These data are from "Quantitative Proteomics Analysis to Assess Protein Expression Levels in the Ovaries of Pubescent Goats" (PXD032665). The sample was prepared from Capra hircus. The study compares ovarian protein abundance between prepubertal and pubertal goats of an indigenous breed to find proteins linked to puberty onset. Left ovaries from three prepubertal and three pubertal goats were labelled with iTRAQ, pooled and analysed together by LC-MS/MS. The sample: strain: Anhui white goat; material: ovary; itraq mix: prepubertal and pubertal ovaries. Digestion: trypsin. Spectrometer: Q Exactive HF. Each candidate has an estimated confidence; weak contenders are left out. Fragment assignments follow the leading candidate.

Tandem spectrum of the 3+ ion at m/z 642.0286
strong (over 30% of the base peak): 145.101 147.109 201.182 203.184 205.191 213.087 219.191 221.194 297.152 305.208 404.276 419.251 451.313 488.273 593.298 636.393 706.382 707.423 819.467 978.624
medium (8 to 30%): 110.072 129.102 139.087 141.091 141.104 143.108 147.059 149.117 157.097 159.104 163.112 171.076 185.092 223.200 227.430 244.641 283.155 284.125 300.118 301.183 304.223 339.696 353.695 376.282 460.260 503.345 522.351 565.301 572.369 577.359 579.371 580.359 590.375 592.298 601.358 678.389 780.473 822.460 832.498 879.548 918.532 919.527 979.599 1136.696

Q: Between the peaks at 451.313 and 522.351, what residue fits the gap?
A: The gap is 71.038, which matches alanine (A), residue mass 71.037.

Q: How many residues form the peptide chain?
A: The peptide has 13 residues.

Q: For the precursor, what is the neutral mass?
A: Multiplying (m/z − 1.00728) by 3 gives a neutral mass of 1923.064 Da.

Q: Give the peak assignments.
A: 451.313: y1, 522.351: y2, 579.371: y3, 636.393: y4, 707.423: y5, 822.460: y6, 919.527: y7, 460.260: y7++, 419.251: b1, 593.298: b2, 706.382: b3, 819.467: b4, 918.532: b5, 565.301: a2, 678.389: a3, 300.118: int SPD, 305.208: whole tag

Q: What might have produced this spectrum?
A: (itraq8)-NC(pam)IIVSPDAGGAK(itraq8)
Probability correct: 90%

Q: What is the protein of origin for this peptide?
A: Ribose-phosphate pyrophosphokinase 2 (PRPS2, A0A452DSW8), residues 164 to 176.

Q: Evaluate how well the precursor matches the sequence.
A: That is an error of -3.6 ppm, since the calculated m/z is 642.0309.

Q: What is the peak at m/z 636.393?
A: The peak at m/z 636.393 is assigned to y4, which represents the last 4 residues (GGAK), charge 1+.

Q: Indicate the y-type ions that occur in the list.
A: y1, y2, y3, y4, y5, y6 and y7.